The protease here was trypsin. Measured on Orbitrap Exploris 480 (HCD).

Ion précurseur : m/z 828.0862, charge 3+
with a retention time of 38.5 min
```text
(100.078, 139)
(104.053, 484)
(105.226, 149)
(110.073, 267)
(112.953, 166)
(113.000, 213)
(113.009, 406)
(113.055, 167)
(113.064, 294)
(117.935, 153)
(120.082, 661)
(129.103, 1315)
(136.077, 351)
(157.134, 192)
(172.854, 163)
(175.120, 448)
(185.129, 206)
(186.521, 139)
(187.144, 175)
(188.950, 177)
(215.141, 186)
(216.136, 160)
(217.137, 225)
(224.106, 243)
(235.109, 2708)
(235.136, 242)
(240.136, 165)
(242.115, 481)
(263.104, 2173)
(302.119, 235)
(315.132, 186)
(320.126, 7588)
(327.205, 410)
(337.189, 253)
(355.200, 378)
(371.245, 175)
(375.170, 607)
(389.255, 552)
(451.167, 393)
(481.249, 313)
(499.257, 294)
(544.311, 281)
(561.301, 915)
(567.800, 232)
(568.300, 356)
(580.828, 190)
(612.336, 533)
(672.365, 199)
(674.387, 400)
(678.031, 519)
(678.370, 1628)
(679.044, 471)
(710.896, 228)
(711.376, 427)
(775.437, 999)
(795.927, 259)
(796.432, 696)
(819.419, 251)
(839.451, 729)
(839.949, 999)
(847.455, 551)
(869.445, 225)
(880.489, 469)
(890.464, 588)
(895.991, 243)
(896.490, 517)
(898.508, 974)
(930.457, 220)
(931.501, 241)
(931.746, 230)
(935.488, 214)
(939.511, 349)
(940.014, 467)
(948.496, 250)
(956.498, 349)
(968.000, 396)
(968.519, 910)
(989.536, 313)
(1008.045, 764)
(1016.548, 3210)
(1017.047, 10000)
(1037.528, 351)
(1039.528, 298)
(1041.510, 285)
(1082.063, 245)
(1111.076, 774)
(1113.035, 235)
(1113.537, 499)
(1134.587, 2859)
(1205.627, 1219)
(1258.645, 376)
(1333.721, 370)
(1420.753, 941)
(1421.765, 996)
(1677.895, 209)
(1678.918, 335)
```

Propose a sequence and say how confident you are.
DFGMPGSISGISKAPFDTLGDTLR 99%

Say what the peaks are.
imm. M = 104.053 | imm. F = 120.082 | y1 = 175.120 | int(TL-CO) = 187.144 | int(TL) = 215.141 | int(SK) = 216.136 | int(PGS-H2O) = 224.106 | a2 = 235.109 | int(PGS) = 242.115 | b2 = 263.104 | b3-H2O = 302.119 | b3 = 320.126 | int(PGSI) = 355.200 | y3-H2O = 371.245 | y3 = 389.255 | b4 = 451.167 | int(PGSISG) = 499.257 | y5 = 561.301 | y10++ = 567.800 | y6 = 674.387 | y7 = 775.437 | y15++ = 795.927 | y16++ = 839.451 | y16++ isotope = 839.949 | y8 = 890.464 | y17++ = 895.991 | y17++ isotope = 896.490 | y18++ = 939.511 | y18++ isotope = 940.014 | y20++ = 1016.548 | y9 = 1037.528 | y21++ = 1082.063 | y10 = 1134.587 | y11 = 1205.627 | y12 = 1333.721 | y13 = 1420.753 | y13 isotope = 1421.765 | y16 = 1677.895

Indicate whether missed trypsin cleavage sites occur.
1 left uncut: after K13.

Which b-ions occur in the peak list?
b2, b3 and b4.